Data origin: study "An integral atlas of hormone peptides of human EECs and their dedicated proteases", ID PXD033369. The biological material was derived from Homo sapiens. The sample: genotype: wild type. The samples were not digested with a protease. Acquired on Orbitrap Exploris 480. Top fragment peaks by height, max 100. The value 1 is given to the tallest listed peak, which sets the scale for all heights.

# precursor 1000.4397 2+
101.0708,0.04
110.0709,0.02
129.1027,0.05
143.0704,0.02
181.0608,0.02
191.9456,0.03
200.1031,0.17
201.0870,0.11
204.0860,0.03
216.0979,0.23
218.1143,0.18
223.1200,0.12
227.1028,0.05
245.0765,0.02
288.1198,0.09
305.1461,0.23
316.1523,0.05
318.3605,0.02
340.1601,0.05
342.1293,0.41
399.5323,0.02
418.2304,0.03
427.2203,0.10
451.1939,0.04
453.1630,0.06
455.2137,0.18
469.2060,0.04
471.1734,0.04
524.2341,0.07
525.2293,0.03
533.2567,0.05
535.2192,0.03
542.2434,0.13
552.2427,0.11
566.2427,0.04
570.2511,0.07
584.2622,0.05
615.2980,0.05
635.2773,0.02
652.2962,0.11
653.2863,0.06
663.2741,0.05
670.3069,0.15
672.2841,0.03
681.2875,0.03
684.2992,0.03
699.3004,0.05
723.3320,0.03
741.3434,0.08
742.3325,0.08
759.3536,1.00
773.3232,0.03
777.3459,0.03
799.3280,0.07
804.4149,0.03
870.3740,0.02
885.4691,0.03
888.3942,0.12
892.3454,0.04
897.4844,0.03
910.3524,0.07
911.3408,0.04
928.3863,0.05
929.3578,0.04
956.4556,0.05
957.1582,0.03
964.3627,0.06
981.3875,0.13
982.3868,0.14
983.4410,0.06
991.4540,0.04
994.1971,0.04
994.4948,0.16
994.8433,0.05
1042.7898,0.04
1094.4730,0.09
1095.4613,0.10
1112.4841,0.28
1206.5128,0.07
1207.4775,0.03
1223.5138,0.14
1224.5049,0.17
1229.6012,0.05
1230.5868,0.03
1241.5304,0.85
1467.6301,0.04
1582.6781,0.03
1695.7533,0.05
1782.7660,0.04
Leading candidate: EPNQTENDALEPEDLSQA
Confidence in the match: 0.99
Modifications: none
Calculated mass: 1998.8654 Da
Intensity explained: 74%
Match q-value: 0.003
Observed mass: 1998.865 Da
Residues the ladder does not order: E1-P2, N3-Q4, N7-L10, P12-E13, Q17-A18
Identified fragments: [(218.1143, "y2"), (305.1461, "y3"), (418.2304, "y4"), (533.2567, "y5"), (759.3536, "y7"), (888.3942, "y8"), (227.1028, "b2"), (469.2060, "b4"), (570.2511, "b5"), (699.3004, "b6"), (1112.4841, "b10"), (1241.5304, "b11"), (1467.6301, "b13"), (1695.7533, "b15"), (1782.7660, "b16"), (200.1031, "y2-H2O"), (201.0870, "y2-NH3"), (288.1198, "y3-NH3"), (741.3434, "y7-H2O"), (742.3325, "y7-NH3"), (870.3740, "y8-H2O"), (451.1939, "b4-H2O"), (552.2427, "b5-H2O"), (681.2875, "b6-H2O"), (910.3524, "b8-H2O"), (911.3408, "b8-NH3"), (981.3875, "b9-H2O"), (982.3868, "b9-NH3"), (1094.4730, "b10-H2O"), (1095.4613, "b10-NH3"), (1223.5138, "b11-H2O"), (1224.5049, "b11-NH3"), (216.0979, "SQ internal"), (245.0765, "ED internal"), (316.1523, "DLS internal"), (340.1601, "PNQ internal"), (342.1293, "PED internal"), (455.2137, "PEDL internal"), (471.1734, "EPED internal"), (542.2434, "PEDLS internal"), (670.3069, "PEDLSQ internal"), (684.2992, "PNQTEN internal"), (101.0708, "immonium Q")]